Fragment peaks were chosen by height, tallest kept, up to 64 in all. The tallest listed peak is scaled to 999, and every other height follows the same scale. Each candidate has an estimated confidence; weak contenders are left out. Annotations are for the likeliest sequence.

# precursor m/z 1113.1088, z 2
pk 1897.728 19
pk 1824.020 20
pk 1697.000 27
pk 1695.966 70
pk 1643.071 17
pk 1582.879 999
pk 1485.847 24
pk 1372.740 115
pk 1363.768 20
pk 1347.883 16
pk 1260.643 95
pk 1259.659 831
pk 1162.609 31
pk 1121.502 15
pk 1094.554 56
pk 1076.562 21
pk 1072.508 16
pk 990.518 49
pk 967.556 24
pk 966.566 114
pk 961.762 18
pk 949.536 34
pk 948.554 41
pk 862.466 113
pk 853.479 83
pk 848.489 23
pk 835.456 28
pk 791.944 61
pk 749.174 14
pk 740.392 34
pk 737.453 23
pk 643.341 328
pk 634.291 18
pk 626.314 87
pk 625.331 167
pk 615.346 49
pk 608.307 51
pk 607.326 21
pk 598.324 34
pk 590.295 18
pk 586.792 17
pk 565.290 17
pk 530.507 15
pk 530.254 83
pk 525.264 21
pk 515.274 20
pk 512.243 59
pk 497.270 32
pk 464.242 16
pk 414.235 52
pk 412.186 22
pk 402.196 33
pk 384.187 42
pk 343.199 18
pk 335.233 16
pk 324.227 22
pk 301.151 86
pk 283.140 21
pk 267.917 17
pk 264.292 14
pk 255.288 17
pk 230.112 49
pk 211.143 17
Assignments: 464.242 (y4), 565.290 (y5), 862.466 (y8), 990.518 (y9), 1162.609 (y11), 1259.659 (y12), 1372.740 (y13), 1485.847 (y14), 1582.879 (y15), 791.944 (y15^2), 1695.966 (y16), 848.489 (y16^2), 1824.020 (y17), 230.112 (b2), 301.151 (b3), 402.196 (b4), 530.254 (b5), 643.341 (b6), 740.392 (b7), 853.479 (b8), 966.566 (b9), 1363.768 (b13), 283.140 (b3-H2O), 384.187 (b4-H2O), 512.243 (b5-H2O), 625.331 (b6-H2O), 626.314 (b6-NH3), 835.456 (b8-H2O), 948.554 (b9-H2O), 949.536 (b9-NH3), 615.346 (a6), 211.143 (int LP), 324.227 (int LPI), 343.199 (int TQL), 414.235 (int ATQL)
Proposed sequence: TQATQLPIIPTAQPSLTTTSR [secure, 99%]
Modifications: none
Formula: C96H165N27O33
Precursor mass error: -1.5 ppm
Matched intensity: 85%
Bonds covered: 13 of 20
Residues whose order the peaks leave open: T1-Q2, T11-A12, P14-L16, T18-R21

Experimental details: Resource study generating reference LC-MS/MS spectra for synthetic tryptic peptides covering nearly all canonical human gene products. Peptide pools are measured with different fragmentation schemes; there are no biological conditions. Recorded for this sample: run type: standard. Precursors were fragmented using HCD. The sample consists of synthetic peptides.